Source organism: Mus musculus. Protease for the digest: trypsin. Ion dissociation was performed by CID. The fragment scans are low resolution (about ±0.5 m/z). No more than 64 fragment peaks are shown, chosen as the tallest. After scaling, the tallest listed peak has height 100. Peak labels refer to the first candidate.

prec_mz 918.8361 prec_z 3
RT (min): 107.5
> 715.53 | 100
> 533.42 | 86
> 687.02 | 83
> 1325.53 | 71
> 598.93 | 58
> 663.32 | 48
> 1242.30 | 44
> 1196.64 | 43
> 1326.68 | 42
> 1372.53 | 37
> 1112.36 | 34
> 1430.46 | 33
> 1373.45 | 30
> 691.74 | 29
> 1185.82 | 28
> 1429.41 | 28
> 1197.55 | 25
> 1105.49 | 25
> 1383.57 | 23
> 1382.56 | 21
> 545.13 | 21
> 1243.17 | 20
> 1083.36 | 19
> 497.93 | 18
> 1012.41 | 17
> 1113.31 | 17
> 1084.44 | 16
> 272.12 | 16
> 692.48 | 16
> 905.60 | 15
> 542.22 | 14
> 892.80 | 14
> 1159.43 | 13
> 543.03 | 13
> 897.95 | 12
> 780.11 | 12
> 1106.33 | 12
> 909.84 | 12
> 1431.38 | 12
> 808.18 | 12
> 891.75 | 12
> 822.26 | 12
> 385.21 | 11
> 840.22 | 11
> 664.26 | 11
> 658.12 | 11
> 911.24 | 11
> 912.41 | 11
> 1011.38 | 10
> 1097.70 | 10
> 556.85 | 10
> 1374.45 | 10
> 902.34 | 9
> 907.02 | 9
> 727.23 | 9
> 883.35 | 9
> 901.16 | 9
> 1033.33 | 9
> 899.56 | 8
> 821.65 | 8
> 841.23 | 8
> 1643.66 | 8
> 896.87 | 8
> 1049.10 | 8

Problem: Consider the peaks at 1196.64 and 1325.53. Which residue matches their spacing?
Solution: Gap of 128.89 observed, consistent with residue mass 129.04 for glutamate (E).

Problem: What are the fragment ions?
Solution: {"272.12": "y2", "385.21": "y3", "545.13": "y4", "658.12": "y5", "1112.36": "y9", "556.85": "y9++", "1372.53": "y11", "687.02": "y11++", "1429.41": "y12", "715.53": "y12++", "780.11": "y13++", "727.23": "b5", "840.22": "b6", "911.24": "b7", "1012.41": "b8", "1083.36": "b9", "1196.64": "b10", "598.93": "b10++", "1325.53": "b11", "663.32": "b11++", "1382.56": "b12", "691.74": "b12++", "821.65": "b14++", "1049.10": "b18++", "1185.82": "b20++", "1242.30": "b21++", "883.35": "a7", "1105.49": "b19++ or y20-H2O++", "1084.44": "b9 iso1", "1113.31": "y9 iso1", "1197.55": "b10 iso1", "1326.68": "b11 iso1", "1373.45": "y11 iso1"}

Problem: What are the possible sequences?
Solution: [TMT6plex]-LSPSLLATALEGPYPVEEIC[Carbamidomethyl]LPR - 99%

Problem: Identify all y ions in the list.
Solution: y2, y3, y4, y5, y9, y11, y12 and y13.